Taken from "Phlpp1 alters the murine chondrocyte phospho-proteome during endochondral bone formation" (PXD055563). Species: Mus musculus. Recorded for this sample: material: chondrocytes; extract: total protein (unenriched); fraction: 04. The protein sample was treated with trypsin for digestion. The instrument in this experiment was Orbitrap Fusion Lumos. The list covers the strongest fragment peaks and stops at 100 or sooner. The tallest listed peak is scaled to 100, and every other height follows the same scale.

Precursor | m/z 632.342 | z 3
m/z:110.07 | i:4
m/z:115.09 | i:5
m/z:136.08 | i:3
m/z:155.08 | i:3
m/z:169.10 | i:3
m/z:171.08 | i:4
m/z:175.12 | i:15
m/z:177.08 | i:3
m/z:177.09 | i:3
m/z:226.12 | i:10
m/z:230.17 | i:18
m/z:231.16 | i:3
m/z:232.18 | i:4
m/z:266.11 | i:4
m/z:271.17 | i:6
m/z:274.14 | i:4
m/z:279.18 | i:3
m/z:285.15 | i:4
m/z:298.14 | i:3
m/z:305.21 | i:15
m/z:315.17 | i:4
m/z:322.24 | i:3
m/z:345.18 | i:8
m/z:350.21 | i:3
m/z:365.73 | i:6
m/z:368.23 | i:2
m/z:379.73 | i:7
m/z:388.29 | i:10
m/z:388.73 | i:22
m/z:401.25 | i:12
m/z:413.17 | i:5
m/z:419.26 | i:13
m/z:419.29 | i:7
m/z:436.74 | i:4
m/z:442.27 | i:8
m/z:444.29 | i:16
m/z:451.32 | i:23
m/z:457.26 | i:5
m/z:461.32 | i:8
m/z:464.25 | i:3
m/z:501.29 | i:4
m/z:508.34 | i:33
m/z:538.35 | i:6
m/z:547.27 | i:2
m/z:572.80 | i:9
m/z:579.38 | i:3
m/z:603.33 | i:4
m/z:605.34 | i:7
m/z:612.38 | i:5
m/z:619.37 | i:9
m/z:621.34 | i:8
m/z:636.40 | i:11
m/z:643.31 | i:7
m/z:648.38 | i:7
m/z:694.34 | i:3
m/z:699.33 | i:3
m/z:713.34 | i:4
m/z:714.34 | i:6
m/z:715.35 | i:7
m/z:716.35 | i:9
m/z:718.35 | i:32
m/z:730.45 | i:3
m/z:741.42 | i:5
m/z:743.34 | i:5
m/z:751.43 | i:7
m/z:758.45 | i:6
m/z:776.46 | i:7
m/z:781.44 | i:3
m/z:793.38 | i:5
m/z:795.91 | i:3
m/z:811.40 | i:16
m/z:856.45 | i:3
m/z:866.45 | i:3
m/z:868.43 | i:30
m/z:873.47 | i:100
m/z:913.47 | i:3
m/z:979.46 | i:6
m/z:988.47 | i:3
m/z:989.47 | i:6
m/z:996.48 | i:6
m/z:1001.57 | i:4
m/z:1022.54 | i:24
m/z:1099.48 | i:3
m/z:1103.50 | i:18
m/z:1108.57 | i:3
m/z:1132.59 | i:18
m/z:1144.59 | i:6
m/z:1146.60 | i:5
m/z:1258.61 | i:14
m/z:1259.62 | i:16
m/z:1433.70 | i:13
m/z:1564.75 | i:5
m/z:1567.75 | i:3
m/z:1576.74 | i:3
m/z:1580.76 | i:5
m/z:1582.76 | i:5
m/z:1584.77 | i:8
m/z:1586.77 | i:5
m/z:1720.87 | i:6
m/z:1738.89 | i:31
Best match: [TMTpro]-RPAEN[Deamidated]GVDDQGK[TMTpro]
How sure: 99%
Mods: a TMTpro tag on the N-terminus, deamidation on N5 and a TMTpro tag on K12
Calculated monoisotopic mass: 1894.0041 Da
Share of listed intensity explained: 37%
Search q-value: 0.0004
Source protein: Ribosome production factor 2 homolog (Rpf2, Q9JJ80)
Position in protein: 287-298
Stretches of unproven order: P2-E4, G6-V7
Ion assignments:
- b5, 873.47
- y2, 508.34
- y7, 1022.54
- y1, 451.32
- b9, 1259.62
- whole tag, 305.21
- y3, 636.40
- y3-NH3, 619.37
- b8++, 572.80
- b1, 461.32
- b4++, 379.73
- y4, 751.43
- b8, 1144.59
- b2-NH3++, 271.17
- b11-NH3++, 714.34
- b4, 758.45
- b4-NH3, 741.42
- b3-NH3, 612.38
- internal PAEN[Deamidated], 413.17
- y5, 866.45
- internal PAE, 298.14
- a4, 730.45
- b10++, 694.34
- b1++, 231.16
- b5-NH3, 856.45
- b6-NH3, 913.47